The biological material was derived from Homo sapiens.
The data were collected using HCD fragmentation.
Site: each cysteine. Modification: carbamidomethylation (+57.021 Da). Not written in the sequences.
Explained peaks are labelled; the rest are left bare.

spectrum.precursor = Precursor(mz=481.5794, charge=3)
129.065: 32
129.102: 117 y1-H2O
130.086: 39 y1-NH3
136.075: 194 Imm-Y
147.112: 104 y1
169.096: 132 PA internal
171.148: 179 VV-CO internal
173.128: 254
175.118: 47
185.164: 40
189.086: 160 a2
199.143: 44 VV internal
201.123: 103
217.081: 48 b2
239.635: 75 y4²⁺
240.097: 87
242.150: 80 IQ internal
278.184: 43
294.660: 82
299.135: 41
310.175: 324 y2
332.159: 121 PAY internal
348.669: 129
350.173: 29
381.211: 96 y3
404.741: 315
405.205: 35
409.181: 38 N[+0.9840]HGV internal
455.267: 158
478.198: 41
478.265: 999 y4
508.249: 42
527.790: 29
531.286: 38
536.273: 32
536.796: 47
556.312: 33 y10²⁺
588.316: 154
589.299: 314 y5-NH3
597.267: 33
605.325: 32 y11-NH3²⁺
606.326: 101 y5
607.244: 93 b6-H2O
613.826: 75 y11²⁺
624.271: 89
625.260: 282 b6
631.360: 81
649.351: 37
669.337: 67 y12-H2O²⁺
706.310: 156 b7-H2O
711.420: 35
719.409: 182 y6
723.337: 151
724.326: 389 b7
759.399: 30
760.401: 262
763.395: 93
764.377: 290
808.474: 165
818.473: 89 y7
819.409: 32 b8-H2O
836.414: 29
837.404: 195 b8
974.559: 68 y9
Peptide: SEN[+0.9840]HGVVIQPAYK
Confidence: almost certain
PTMs: deamidation on N3 | Monoisotopic mass: 1441.7201 Da | Error: -2.6 ppm | Protein: OX-2 membrane glycoprotein (CD200, P41217) | Protein's organism: Homo sapiens